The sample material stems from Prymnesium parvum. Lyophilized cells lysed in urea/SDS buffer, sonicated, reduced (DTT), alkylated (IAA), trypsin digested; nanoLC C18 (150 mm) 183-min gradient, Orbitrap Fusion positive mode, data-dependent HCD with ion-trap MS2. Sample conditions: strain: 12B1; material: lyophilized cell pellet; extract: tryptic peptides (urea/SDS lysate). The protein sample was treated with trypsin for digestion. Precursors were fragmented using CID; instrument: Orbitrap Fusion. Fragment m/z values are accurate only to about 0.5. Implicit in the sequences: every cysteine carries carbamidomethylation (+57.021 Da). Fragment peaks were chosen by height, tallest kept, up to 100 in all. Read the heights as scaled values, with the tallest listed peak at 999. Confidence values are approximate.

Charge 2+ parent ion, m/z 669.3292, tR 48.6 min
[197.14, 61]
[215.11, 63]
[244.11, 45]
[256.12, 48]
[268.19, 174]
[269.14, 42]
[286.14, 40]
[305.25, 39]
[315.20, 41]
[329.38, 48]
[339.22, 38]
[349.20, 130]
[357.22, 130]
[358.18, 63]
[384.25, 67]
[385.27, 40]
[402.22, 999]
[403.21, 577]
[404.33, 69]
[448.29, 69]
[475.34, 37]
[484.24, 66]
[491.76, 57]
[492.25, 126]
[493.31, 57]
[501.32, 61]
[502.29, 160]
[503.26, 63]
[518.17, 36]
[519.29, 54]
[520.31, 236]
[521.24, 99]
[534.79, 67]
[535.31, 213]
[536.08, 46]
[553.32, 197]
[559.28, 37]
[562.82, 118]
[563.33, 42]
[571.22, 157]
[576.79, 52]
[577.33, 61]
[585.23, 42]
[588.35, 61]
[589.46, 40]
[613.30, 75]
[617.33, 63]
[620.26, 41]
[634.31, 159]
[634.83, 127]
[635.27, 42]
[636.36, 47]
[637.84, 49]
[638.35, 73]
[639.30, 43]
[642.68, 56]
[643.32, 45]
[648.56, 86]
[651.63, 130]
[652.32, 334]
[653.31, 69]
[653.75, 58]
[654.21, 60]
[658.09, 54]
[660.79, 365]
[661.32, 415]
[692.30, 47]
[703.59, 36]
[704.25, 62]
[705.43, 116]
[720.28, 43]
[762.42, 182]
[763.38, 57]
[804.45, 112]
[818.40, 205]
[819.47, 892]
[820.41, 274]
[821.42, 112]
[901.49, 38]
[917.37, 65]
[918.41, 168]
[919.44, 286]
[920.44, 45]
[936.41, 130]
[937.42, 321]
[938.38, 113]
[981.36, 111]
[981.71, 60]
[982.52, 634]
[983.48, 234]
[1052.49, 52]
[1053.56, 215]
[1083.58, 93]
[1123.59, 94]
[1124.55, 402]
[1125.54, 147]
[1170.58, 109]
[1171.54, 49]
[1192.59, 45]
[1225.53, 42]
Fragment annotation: [(305.25, "y(3)"), (402.22, "y(4)"), (501.32, "y(5)"), (588.35, "y(6)"), (818.40, "y(8)"), (981.36, "y(9)"), (1052.49, "y(10)"), (1123.59, "y(11)"), (215.11, "b(2)"), (286.14, "b(3)"), (357.22, "b(4)"), (520.31, "b(5)"), (936.41, "b(9)"), (384.25, "y(4)-H2O"), (484.24, "y(5)-NH3"), (571.22, "y(6)-NH3"), (197.14, "b(2)-H2O"), (268.19, "b(3)-H2O"), (339.22, "b(4)-H2O"), (502.29, "b(5)-H2O"), (617.33, "b(6)-H2O"), (819.47, "b(8)-H2O"), (918.41, "b(9)-H2O"), (492.25, "a(5)"), (660.79, "precursor-H2O²⁺"), (503.26, "b(5)-H2O iso1"), (521.24, "b(5) iso1"), (820.41, "b(8)-H2O iso1")]
Match: ITAAYDDSVPSAK
How sure: confident, 99%
Molecular formula: C58H92N14O22; Calculated monoisotopic mass: 1336.6511 Da; Precursor error: -5.4 ppm; Matched intensity: 39%; Bond coverage: 8 of 12; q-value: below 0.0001; Protein: enoyl-[acyl-carrier-protein] reductase (AB1Y20_004257, A0AB34J974); Residues: 543-555; Order not fixed by the main ion series: I1-T2, S11-K13